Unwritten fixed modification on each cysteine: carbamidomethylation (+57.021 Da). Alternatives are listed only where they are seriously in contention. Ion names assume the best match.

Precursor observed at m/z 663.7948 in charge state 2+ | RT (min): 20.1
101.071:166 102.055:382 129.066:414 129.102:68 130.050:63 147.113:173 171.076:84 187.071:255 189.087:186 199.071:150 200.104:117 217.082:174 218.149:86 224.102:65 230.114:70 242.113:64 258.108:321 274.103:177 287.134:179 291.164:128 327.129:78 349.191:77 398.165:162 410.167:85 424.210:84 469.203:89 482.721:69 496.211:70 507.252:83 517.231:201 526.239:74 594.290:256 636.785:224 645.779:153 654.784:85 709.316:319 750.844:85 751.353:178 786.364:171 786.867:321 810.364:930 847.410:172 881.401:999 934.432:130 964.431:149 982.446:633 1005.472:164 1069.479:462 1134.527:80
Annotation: 147.113 = y1+ +K, 218.149 = y2+ +A, 349.191 = y3+ +M, 507.252 = y5+ +GT, 594.290 = y6+ +S, 709.316 = y7+ +D, 810.364 = y8+ +T, 881.401 = y9+ +A, 982.446 = y10+ +T, 1069.479 = y11+ +S, 129.066 = b2+ +AG, 258.108 = b3+ +E, 517.231 = b6+ +STA, 129.102 = y1-H2O+, 964.431 = y10-H2O+, 482.721 = y10-H2O++, 526.239 = y11-H2O++, 327.129 = b4-H2O+, 101.071 = a2+, 230.114 = a3+, 654.784 = prec-H2O++, 171.076 = int. ST-H2O, 187.071 = int. GE, 189.087 = int. ST, 199.071 = int. ES-H2O, 217.082 = int. ES, 274.103 = int. GES, 102.055 = immonium E
Shortlist:
1) AGESTATDSGTMAK | almost certain
Formula: C51H87N15O24S
Theoretical neutral mass: 1325.5769 Da
Mass error: -1.4 ppm
Explained intensity: 72%
Bonds covered: 11 of 13
Observed mass: 1325.575 Da
Stretches of unproven order: A1-G2, G10-T11

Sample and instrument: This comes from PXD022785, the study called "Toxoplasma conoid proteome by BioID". The material is from Toxoplasma gondii RH. Recorded for this sample: strain: RH Δku80 TATi; material: tachyzoites; treatment: biotin; dose: 150 µM; time: 24 h; medium: ED1 medium in human foreskin fibroblasts; extract: streptavidin pulldown. Protease used: trypsin. Acquisition instrument: Q Exactive.